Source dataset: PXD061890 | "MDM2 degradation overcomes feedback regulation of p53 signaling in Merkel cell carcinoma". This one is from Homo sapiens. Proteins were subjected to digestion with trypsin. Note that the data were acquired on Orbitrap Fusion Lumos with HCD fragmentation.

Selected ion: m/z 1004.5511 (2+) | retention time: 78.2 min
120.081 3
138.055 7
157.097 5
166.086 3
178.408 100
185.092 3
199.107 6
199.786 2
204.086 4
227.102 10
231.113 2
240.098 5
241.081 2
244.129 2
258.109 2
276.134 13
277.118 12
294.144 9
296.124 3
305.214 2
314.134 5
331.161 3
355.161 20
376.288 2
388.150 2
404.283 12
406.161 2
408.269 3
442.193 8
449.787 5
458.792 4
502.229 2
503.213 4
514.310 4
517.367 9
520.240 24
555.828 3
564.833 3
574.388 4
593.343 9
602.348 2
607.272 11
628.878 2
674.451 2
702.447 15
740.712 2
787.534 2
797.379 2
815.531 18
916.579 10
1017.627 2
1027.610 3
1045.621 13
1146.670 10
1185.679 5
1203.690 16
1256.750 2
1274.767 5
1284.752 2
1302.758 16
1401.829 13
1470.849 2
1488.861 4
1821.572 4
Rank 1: (+304.21)-VLGQLTETGVVSPEQF, 99%
Modifications: a TMTpro tag on the N-terminus
Precursor error: +1.4 ppm
Share of listed intensity explained: 65%
Source protein: Glucosamine 6-phosphate N-acetyltransferase (GNPNAT1, Q96EK6)
Protein's organism: Homo sapiens
Measured neutral mass: 2007.088 Da
What each peak is: 120.081 F immonium | 157.097 internal-GV | 166.086 y1 | 185.092 internal-SP | 199.107 internal-PE-CO | 227.102 internal-PE | 240.098 internal-EQ-H2O | 258.109 internal-EQ | 276.134 y2-H2O | 277.118 y2-NH3 | 294.144 y2 | 296.124 internal-SPE-H2O | 305.214 intact tag | 314.134 internal-SPE | 355.161 internal-PEQ | 376.288 a1 | 404.283 b1 | 406.161 y3-NH3 | 442.193 internal-SPEQ | 502.229 y4-H2O | 503.213 y4-NH3 | 517.367 b2 | 520.240 y4 | 574.388 b3 | 607.272 y5 | 674.451 a4 | 702.447 b4 | 787.534 a5 | 815.531 b5 | 916.579 b6 | 1017.627 a7 | 1027.610 b7-H2O | 1045.621 b7 | 1146.670 b8 | 1185.679 b9-H2O | 1203.690 b9 | 1274.767 a10 | 1284.752 b10-H2O | 1302.758 b10 | 1401.829 b11 | 1470.849 b12-H2O | 1488.861 b12